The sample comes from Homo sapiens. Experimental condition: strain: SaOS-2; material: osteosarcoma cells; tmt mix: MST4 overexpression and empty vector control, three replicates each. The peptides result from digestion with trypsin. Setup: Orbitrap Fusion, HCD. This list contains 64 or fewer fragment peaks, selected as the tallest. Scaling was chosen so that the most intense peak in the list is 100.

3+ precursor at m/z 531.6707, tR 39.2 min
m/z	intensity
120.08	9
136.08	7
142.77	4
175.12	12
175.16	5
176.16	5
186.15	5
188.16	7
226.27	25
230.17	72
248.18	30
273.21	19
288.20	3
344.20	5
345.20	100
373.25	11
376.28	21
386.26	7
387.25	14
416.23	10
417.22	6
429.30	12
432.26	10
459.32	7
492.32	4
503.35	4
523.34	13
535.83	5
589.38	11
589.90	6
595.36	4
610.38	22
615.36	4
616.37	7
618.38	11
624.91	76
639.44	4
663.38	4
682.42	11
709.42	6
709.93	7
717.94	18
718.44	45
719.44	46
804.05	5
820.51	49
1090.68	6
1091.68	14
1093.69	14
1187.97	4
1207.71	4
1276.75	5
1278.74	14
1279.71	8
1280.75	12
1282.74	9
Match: (tmt)-N(deam)AK(tmt)PLSFK(tmt) (high, 99%)
PTMs: a TMT 6/10/11-plex tag on the N-terminus, deamidation on N1, a TMT 6/10/11-plex tag on K3 and a TMT 6/10/11-plex tag on K8
Mass error: -0.2 ppm
Backbone bonds with an ion: 6 of 7
Protein match: Peptidyl-prolyl cis-trans isomerase FKBP3 (FKBP3, Q00688)
Stretches of unproven order: P4-L5
Peak labels: {"F immonium": 120.08, "intact tag": 230.17, "b1": 345.20, "y1": 376.28, "b3(2+)": 387.25, "b2": 416.23, "b5(2+)": 492.32, "y2": 523.34, "b6(2+)": 535.83, "y6(2+)": 589.38, "y3": 610.38, "y7(2+)": 624.91, "internal-AK(tmt)PL": 639.44, "y5": 820.51}